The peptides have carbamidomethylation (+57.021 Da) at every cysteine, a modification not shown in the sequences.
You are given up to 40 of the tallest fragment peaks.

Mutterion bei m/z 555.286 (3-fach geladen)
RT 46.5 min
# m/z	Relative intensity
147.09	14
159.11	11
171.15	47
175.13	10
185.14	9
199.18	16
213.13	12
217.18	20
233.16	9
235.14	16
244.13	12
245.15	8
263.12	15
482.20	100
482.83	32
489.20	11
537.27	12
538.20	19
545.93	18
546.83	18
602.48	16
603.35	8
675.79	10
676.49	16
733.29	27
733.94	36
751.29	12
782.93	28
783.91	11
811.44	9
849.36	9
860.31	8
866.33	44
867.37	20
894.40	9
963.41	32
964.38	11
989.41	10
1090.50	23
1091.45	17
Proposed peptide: VVDFLTEENKWQR (prob. 99%)
Formula: C75H114N20O23 | Explained intensity: 33% | Bond coverage: 9 of 12 | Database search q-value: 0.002 | Protein's organism: Homo sapiens | Neutral mass: 1662.836 Da | Peptide ends: one end was not made by the enzyme | Order not shown by the fragments: E8-K10, W11-Q12
Peak annotations:
159.11 immonium W
171.15 a2
175.13 y1
199.18 b2
489.20 y3
545.93 y8²⁺
602.48 y9²⁺
675.79 y10²⁺
733.29 y11²⁺
782.93 y12²⁺
860.31 y6
989.41 y7
1090.50 y8
1091.45 y8 13C

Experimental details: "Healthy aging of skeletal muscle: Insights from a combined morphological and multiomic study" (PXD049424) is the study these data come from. The sample was prepared from Homo sapiens. Cleaved with trypsin. Spectra were acquired by HCD fragmentation; the instrument was Orbitrap Fusion Lumos. Low-resolution MS/MS; allow 0.5 m/z on fragment masses.